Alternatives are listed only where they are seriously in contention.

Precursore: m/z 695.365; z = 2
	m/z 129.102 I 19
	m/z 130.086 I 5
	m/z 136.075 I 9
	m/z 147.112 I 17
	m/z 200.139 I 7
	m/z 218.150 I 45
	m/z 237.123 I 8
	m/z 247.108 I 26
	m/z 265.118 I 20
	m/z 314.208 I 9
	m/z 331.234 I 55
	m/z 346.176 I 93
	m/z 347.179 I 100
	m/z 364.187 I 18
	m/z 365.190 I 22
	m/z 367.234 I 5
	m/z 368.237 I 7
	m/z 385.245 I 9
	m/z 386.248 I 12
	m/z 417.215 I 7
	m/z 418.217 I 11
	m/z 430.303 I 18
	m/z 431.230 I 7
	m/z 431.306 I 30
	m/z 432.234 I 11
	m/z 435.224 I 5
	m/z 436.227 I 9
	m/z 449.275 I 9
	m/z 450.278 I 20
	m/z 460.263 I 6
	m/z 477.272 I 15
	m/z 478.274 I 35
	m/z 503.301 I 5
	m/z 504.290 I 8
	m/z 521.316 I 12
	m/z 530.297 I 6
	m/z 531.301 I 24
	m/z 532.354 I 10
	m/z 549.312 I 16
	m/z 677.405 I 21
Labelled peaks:
y1 147.112
y2 218.150
y1-18 129.102
y1-17 130.086
y2-18 200.139
Proposed peptides: {"KLQEELTN(+0.98)GASAK": "30%", "KLQ(+0.98)EELTNGASAK": "5%", "something else": "65%"}
Same sequence; the site is what is uncertain.
Neutral mass: 1388.715 Da

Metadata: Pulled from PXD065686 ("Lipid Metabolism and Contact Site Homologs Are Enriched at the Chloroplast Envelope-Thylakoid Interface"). The material is from Lathyrus oleraceus. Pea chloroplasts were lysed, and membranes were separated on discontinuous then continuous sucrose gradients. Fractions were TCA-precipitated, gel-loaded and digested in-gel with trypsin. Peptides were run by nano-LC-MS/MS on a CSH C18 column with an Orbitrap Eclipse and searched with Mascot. Conditions of this sample: material: chloroplast membrane fraction; extract: sucrose gradient membrane fraction, in-gel tryptic digest. Proteolytic enzyme: trypsin. Run on Orbitrap Eclipse.